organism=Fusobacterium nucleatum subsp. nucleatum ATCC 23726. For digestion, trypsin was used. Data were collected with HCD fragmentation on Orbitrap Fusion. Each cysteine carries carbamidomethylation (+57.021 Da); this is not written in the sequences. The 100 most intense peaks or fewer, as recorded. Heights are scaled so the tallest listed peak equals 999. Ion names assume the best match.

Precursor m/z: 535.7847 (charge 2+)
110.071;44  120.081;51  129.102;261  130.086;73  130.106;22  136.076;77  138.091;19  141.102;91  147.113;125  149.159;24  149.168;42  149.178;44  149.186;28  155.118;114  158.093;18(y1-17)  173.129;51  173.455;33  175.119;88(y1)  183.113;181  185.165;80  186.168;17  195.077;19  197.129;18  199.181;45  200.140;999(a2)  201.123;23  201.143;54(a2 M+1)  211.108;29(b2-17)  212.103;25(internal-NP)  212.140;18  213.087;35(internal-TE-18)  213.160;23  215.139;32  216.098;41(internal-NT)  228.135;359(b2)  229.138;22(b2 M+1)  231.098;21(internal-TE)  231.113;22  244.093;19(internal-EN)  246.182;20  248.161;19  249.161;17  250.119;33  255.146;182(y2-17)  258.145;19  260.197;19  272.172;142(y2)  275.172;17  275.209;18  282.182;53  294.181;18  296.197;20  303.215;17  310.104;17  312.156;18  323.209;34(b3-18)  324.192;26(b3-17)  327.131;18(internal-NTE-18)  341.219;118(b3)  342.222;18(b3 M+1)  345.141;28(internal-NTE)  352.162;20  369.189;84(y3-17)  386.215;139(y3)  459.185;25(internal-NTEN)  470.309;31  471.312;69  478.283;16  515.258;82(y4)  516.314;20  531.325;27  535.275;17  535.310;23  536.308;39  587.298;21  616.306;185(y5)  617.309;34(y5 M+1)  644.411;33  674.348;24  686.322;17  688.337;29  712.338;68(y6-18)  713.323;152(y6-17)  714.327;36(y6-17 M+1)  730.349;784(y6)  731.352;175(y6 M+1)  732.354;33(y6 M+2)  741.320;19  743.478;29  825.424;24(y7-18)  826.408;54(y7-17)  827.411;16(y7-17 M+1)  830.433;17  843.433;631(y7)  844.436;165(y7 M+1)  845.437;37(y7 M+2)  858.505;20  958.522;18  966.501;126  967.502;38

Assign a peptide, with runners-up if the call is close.
1) NLINTENPR - high

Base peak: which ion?
The ion at m/z 200.140 is a2, corresponding to the first 2 residues (NL), charge 1+, minus CO.

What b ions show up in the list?
b2 and b3.